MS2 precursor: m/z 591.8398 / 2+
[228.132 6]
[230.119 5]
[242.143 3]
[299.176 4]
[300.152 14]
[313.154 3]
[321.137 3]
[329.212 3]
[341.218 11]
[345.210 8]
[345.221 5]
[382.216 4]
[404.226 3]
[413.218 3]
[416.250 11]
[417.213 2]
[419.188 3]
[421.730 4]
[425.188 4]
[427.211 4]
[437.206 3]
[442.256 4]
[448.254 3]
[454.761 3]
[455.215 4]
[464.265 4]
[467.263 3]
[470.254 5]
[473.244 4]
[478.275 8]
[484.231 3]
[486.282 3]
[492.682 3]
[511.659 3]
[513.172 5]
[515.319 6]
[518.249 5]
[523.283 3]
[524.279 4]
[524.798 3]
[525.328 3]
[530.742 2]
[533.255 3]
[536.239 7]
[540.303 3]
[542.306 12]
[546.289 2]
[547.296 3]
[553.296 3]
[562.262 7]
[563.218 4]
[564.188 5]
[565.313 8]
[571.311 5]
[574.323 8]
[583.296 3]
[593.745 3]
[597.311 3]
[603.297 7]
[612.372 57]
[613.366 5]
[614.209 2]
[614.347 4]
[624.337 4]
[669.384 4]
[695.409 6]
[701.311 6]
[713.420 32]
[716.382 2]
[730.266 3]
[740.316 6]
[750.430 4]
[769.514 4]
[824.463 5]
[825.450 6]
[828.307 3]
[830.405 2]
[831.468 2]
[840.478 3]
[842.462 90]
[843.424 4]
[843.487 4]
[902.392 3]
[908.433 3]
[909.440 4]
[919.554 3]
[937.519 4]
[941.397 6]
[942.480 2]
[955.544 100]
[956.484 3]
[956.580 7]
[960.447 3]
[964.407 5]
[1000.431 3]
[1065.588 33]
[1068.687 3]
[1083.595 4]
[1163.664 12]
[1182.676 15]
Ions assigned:
345.210: y3+ +PTK
416.250: y4+ +A
515.319: y5+ +V
612.372: y6+ +P
713.420: y7+ +T
842.462: y8+ +E
421.730: y8++
955.544: y9+ +I
478.275: y9++
1083.595: y10+ +Q
542.306: y10++
228.132: b2+ +VQ
341.218: b3+ +I
470.254: b4+ +E
571.311: b5+ +T
695.409: y7-H2O+
824.463: y8-H2O+
825.450: y8-NH3+
413.218: y8-NH3++
937.519: y9-H2O+
1065.588: y10-H2O+
553.296: b5-H2O+
1182.676: p+
ID: VQIETPVAPTK
Confidence in the match: confident, 99%
PTMs: none
Molecular formula: C53H91N13O17
Calculated monoisotopic mass: 1181.6656 Da
Precursor error: -0.5 ppm
Share of listed intensity explained: 58%
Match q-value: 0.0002
Organism: Caulobacter vibrioides
Order taken from the database: P9-K11

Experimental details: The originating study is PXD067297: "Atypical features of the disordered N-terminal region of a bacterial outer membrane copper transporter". Sample species: Caulobacter vibrioides NA1000. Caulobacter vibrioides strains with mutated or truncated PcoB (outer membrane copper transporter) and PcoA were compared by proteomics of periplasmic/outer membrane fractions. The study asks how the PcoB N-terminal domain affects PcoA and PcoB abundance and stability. The proteins underwent trypsin digestion. Acquisition was done on timsTOF Pro.